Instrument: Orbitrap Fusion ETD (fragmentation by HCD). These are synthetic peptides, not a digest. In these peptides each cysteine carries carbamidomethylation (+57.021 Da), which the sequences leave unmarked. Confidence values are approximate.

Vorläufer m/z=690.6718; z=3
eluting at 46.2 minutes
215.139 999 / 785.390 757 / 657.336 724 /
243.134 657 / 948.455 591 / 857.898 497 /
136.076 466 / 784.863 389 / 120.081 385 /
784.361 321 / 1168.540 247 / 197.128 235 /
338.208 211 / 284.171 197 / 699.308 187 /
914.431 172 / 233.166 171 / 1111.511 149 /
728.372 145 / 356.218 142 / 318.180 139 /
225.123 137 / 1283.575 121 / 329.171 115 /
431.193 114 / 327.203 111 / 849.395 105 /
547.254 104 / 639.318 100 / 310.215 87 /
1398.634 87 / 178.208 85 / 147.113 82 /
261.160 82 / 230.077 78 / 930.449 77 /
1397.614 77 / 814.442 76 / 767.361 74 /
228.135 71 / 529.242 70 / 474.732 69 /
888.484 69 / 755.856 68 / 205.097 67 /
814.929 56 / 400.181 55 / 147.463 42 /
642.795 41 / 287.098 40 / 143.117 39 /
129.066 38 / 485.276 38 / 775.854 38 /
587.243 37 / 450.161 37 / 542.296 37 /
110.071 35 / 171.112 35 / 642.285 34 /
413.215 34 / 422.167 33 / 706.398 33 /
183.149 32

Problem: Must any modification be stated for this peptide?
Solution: No modification to report.

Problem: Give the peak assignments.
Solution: 110.07 -> H immonium | 120.08 -> F immonium | 129.07 -> GA internal | 136.08 -> Y immonium | 143.12 -> GL-CO internal | 147.11 -> y(1) | 171.11 -> GL internal | 205.10 -> FG internal | 215.14 -> a(2) | 225.12 -> b(2)-H2O | 228.14 -> LN internal | 230.08 -> ND internal | 233.17 -> IF-CO internal | 243.13 -> b(2) | 261.16 -> IF internal | 284.17 -> y(2) | 287.10 -> NDG internal | 318.18 -> IFG internal | 329.17 -> y(5)++ | 338.21 -> b(3)-H2O | 356.22 -> b(3) | 400.18 -> GLND internal | 413.22 -> y(3) | 450.16 -> NDGY internal | 474.73 -> y(8)++ | 485.28 -> b(4)-H2O | 542.30 -> b(5)-H2O | 547.25 -> y(9)-H2O++ | 639.32 -> y(5)-H2O | 642.29 -> y(11)++ | 642.80 -> y(11)++ iso1 | 657.34 -> y(5) | 699.31 -> y(12)++ | 728.37 -> y(6) | 755.86 -> y(13)++ | 775.85 -> y(14)-NH3++ | 784.36 -> y(14)++ | 784.86 -> y(14)++ iso1 | 785.39 -> y(7) | 857.90 -> y(15)++ | 914.43 -> y(16)++ | 930.45 -> y(8)-H2O | 948.46 -> y(8) | 1111.51 -> y(9) | 1168.54 -> y(10) | 1283.58 -> y(11) | 1397.61 -> y(12) | 1398.63 -> y(12) iso1

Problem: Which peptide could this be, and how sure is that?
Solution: {"EIIFGLNDGYYGAPFEHK": "secure, 99%"}

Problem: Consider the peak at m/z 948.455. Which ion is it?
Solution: m/z: 948.455 | Ion: y(8) | Description: the last 8 residues (YGAPFEHK), charge 1+

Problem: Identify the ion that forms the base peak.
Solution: The peak at m/z 215.139 comes from a(2), that is, the first 2 residues (EI), charge 1+, minus CO.

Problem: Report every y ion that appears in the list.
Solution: y1, y2, y3, y5, y6, y7, y8, y9, y10, y11, y12, y13, y14, y15 and y16.